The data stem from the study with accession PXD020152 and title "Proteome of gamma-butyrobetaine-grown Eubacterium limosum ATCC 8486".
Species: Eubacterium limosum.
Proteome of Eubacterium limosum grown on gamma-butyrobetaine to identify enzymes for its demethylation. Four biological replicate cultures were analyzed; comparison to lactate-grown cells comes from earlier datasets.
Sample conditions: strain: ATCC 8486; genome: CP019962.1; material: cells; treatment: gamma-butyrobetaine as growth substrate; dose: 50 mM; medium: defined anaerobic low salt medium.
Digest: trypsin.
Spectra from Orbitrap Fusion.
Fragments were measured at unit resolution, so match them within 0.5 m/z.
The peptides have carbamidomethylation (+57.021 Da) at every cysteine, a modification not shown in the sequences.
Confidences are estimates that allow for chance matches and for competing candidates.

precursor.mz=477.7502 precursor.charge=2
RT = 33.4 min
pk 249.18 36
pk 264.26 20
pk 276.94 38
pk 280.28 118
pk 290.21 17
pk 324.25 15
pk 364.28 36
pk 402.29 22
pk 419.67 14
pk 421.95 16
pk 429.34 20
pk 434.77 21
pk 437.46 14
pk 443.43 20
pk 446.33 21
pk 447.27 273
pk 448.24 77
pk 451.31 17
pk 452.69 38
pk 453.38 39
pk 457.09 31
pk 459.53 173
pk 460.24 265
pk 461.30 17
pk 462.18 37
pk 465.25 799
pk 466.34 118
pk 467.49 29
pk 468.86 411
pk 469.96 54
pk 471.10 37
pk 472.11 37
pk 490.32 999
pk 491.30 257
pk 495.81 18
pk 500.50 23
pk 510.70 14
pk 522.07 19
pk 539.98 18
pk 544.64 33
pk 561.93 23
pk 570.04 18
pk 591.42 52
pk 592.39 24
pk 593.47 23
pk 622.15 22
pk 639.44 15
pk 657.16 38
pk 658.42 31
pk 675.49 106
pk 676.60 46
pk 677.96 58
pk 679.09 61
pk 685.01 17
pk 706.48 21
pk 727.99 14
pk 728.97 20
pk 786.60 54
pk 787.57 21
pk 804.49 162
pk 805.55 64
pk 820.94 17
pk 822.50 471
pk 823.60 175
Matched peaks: y2 +FN at 280.28, y4 +PL at 490.32, y5 +T at 591.42, b3 +YLS at 364.28, b4 +T at 465.25, b6 +PL at 675.49, b7 +F at 822.50, b4-18 at 447.27, b7-18 at 804.49, a2 at 249.18, precursor-18^2 at 468.86, b4-18+i at 448.24, b4+i at 466.34, y4+i at 491.30, y5+i at 592.39, b6+i at 676.60, b7-18+i at 805.55, b7+i at 823.60
Likeliest peptide: YLSTPLFN
ID confidence: 0.99
Other possibilities: none
Error: +0.0 ppm
Intensity explained: 73%
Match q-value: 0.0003